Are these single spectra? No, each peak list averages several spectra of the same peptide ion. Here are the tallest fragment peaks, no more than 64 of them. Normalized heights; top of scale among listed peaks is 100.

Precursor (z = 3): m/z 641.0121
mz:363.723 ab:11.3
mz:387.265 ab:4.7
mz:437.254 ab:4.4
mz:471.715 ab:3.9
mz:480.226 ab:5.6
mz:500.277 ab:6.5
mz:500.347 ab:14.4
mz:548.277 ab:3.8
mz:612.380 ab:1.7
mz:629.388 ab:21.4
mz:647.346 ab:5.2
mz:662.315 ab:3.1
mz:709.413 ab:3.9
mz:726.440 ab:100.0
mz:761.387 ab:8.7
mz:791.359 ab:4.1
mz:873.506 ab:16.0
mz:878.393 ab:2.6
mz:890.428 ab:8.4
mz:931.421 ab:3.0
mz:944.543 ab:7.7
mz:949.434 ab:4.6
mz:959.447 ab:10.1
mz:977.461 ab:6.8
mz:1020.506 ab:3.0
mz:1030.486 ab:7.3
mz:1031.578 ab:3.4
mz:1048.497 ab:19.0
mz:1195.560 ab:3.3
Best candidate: VPGVFFNESAFPELVLR 99%
Theoretical neutral mass: 1920.0145 Da; Intensity explained: 91%; Backbone bonds with an ion: 10 of 16
Assignments: 363.723: y6 2+, 387.265: y3, 437.254: y7 2+, 500.277: b5, 500.347: y4, 548.277: int PGVFF, 629.388: y5, 647.346: b6, 662.315: int PGVFFN, 709.413: y6-NH3, 726.440: y6, 761.387: b7, 873.506: y7, 890.428: b8, 944.543: y8, 959.447: b9-H2O, 977.461: b9, 1020.506: a10, 1030.486: b10-H2O, 1031.578: y9, 1048.497: b10, 1195.560: b11

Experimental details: The sample under study is from Zea mays. Fragmentation: CID.